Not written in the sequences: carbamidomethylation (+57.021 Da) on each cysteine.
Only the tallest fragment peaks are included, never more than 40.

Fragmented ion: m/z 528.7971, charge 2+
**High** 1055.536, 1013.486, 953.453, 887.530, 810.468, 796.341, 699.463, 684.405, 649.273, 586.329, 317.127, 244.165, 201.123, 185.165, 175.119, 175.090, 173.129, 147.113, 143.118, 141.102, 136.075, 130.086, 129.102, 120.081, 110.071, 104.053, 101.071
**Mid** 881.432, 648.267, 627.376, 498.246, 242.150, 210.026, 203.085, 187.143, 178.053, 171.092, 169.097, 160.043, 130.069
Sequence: MANLQAAIPK
Confidence in the match: very strong
Modified residues: none
Chemical formula: C46H81N13O13S
Monoisotopic mass: 1055.5798 Da
Error: -0.1 ppm
Share of listed intensity explained: 30%
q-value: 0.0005
Residues the ladder does not order: M1-A2, Q5-I8
Fragment annotation: imm(Q) (101.071), imm(M) (104.053), y1-H2O (129.102), y1-NH3 (130.086), y1 (147.113), a2 (175.090), b2 (203.085), y2 (244.165), b3 (317.127), y6 (627.376)

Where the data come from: The protease here was trypsin. Fragment m/z values are singly charged equivalents where a charge could be assigned, and as recorded otherwise.